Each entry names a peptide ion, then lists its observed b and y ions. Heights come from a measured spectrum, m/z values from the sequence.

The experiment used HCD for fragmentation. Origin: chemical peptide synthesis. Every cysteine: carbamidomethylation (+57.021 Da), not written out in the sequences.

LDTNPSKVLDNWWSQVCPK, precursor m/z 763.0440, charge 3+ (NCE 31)
mz:147.11 height:50 assignment:y1
mz:229.12 height:250 assignment:b2
mz:244.17 height:310 assignment:y2
mz:330.17 height:70 assignment:b3
mz:404.20 height:360 assignment:y3
mz:444.21 height:130 assignment:b4
mz:452.72 height:30 assignment:y7^2+
mz:503.26 height:180 assignment:y4
mz:545.76 height:10 assignment:y8^2+
mz:599.31 height:30 assignment:b11^2+
mz:631.32 height:150 assignment:y5
mz:692.35 height:50 assignment:b12^2+
mz:718.36 height:1000 assignment:y6
mz:756.39 height:50 assignment:b7
mz:855.46 height:100 assignment:b8
mz:904.43 height:620 assignment:y7
mz:922.46 height:200 assignment:y15^2+
mz:942.47 height:30 assignment:b16^2+
mz:968.54 height:60 assignment:b9
mz:979.48 height:30 assignment:y16^2+
mz:1030.01 height:30 assignment:y17^2+
mz:1083.57 height:70 assignment:b10
mz:1087.52 height:40 assignment:y18^2+
mz:1090.51 height:70 assignment:y8
mz:1197.61 height:140 assignment:b11
mz:1204.56 height:60 assignment:y9
mz:1319.58 height:50 assignment:y10
mz:1383.69 height:80 assignment:b12
mz:1432.67 height:30 assignment:y11

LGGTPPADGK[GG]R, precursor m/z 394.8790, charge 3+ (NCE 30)
mz:171.11 height:120 assignment:b2
mz:175.12 height:80 assignment:y1
mz:209.13 height:20 assignment:y2^2+
mz:228.13 height:50 assignment:b3
mz:329.18 height:140 assignment:b4
mz:379.20 height:270 assignment:y6^2+
mz:417.26 height:50 assignment:y2
mz:426.23 height:180 assignment:b5
mz:427.73 height:1000 assignment:y7^2+
mz:474.28 height:310 assignment:y3
mz:478.25 height:10 assignment:y8^2+
mz:523.29 height:20 assignment:b6
mz:589.31 height:460 assignment:y4
mz:660.34 height:320 assignment:y5
mz:757.40 height:540 assignment:y6
mz:854.45 height:130 assignment:y7

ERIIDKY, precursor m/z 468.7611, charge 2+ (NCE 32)
mz:182.08 height:410 assignment:y1
mz:286.15 height:90 assignment:b2
mz:310.18 height:140 assignment:y2
mz:378.22 height:60 assignment:b6^2+
mz:399.24 height:110 assignment:b3
mz:404.24 height:30 assignment:y6^2+
mz:425.20 height:40 assignment:y3
mz:512.32 height:300 assignment:b4
mz:538.29 height:20 assignment:y4
mz:627.35 height:1000 assignment:b5
mz:651.37 height:10 assignment:y5
mz:755.44 height:330 assignment:b6

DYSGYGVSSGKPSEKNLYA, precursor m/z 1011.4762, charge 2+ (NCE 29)
mz:253.12 height:250 assignment:y2
mz:279.10 height:460 assignment:b2
mz:366.13 height:170 assignment:b3
mz:366.20 height:40 assignment:y3
mz:423.15 height:410 assignment:b4
mz:551.25 height:80 assignment:b11^2+
mz:586.21 height:310 assignment:b5
mz:608.34 height:250 assignment:y5
mz:640.83 height:50 assignment:y12^2+
mz:643.24 height:570 assignment:b6
mz:690.36 height:100 assignment:y13^2+
mz:718.87 height:260 assignment:y14^2+
mz:737.38 height:100 assignment:y6
mz:742.30 height:570 assignment:b7
mz:771.86 height:110 assignment:b15^2+
mz:800.40 height:180 assignment:y15^2+
mz:828.88 height:1000 assignment:b16^2+
mz:872.43 height:470 assignment:y17^2+
mz:885.42 height:820 assignment:b17^2+
mz:921.47 height:970 assignment:y8
mz:953.96 height:210 assignment:y18^2+
mz:966.95 height:410 assignment:b18^2+
mz:1049.56 height:100 assignment:y9
mz:1101.48 height:90 assignment:b11
mz:1106.58 height:270 assignment:y10
mz:1193.62 height:280 assignment:y11
mz:1280.65 height:700 assignment:y12
mz:1379.72 height:70 assignment:y13
mz:1436.74 height:240 assignment:y14

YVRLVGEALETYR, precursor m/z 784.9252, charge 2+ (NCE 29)
mz:175.12 height:1000 assignment:y1
mz:263.14 height:260 assignment:b2
mz:338.18 height:130 assignment:y2
mz:419.24 height:670 assignment:b3
mz:439.23 height:950 assignment:y3
mz:501.29 height:50 assignment:b9^2+
mz:532.32 height:150 assignment:b4
mz:565.81 height:90 assignment:b10^2+
mz:568.27 height:100 assignment:y4
mz:616.34 height:110 assignment:b11^2+
mz:631.39 height:180 assignment:b5
mz:653.86 height:320 assignment:y11^2+
mz:681.36 height:140 assignment:y5
mz:703.39 height:140 assignment:y12^2+
mz:752.39 height:800 assignment:y6
mz:817.46 height:710 assignment:b7
mz:881.44 height:90 assignment:y7
mz:888.49 height:270 assignment:b8
mz:938.46 height:970 assignment:y8
mz:1001.58 height:260 assignment:b9
mz:1037.53 height:540 assignment:y9
mz:1130.62 height:790 assignment:b10
mz:1150.61 height:700 assignment:y10
mz:1231.67 height:270 assignment:b11
mz:1394.73 height:300 assignment:b12

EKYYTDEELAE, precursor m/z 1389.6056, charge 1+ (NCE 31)
mz:258.14 height:560 assignment:b2
mz:421.21 height:1000 assignment:b3
mz:584.27 height:510 assignment:b4
mz:685.32 height:250 assignment:b5
mz:800.35 height:560 assignment:b6
mz:929.39 height:620 assignment:b7
mz:1058.43 height:830 assignment:b8
mz:1171.52 height:640 assignment:b9
mz:1242.55 height:520 assignment:b10

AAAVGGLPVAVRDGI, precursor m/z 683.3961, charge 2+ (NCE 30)
mz:143.08 height:100 assignment:b2
mz:214.12 height:450 assignment:b3
mz:313.19 height:90 assignment:b4
mz:370.21 height:70 assignment:b5
mz:413.74 height:90 assignment:y8^2+
mz:427.23 height:90 assignment:b6
mz:460.25 height:70 assignment:y4
mz:470.28 height:20 assignment:y9^2+
mz:540.31 height:100 assignment:b7
mz:559.32 height:40 assignment:y5
mz:630.36 height:60 assignment:y6
mz:729.43 height:20 assignment:y7
mz:826.48 height:1000 assignment:y8
mz:939.56 height:40 assignment:y9
mz:996.58 height:110 assignment:y10
mz:1053.61 height:390 assignment:y11
mz:1152.67 height:40 assignment:y12
mz:1223.71 height:10 assignment:y13

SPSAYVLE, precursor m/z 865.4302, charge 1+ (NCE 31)
mz:185.09 height:210 assignment:b2
mz:261.14 height:210 assignment:y2
mz:272.12 height:220 assignment:b3
mz:343.16 height:750 assignment:b4
mz:506.22 height:1000 assignment:b5
mz:605.29 height:630 assignment:b6
mz:718.38 height:130 assignment:b7

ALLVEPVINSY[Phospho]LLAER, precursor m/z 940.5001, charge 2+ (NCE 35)
mz:175.12 height:180 assignment:y1
mz:185.13 height:610 assignment:b2
mz:298.21 height:670 assignment:b3
mz:304.16 height:80 assignment:y2
mz:375.20 height:130 assignment:y3
mz:397.28 height:80 assignment:b4
mz:488.28 height:70 assignment:y4
mz:601.37 height:70 assignment:y5
mz:677.84 height:90 assignment:y11^2+
mz:844.40 height:70 assignment:y6
mz:931.43 height:170 assignment:y7
mz:1045.47 height:430 assignment:y8
mz:1158.56 height:390 assignment:y9
mz:1257.62 height:160 assignment:y10
mz:1354.68 height:1000 assignment:y11
mz:1483.72 height:50 assignment:y12
mz:1582.79 height:50 assignment:y13

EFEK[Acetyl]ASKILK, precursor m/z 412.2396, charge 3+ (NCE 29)
mz:147.11 height:690 assignment:y1
mz:251.19 height:30 assignment:y4^2+
mz:260.20 height:390 assignment:y2
mz:277.12 height:60 assignment:b2
mz:294.71 height:250 assignment:y5^2+
mz:330.23 height:560 assignment:y6^2+
mz:373.28 height:280 assignment:y3
mz:415.28 height:1000 assignment:y7^2+
mz:479.80 height:390 assignment:y8^2+
mz:501.38 height:170 assignment:y4
mz:553.33 height:110 assignment:y9^2+
mz:588.41 height:470 assignment:y5
mz:659.45 height:650 assignment:y6
mz:829.55 height:60 assignment:y7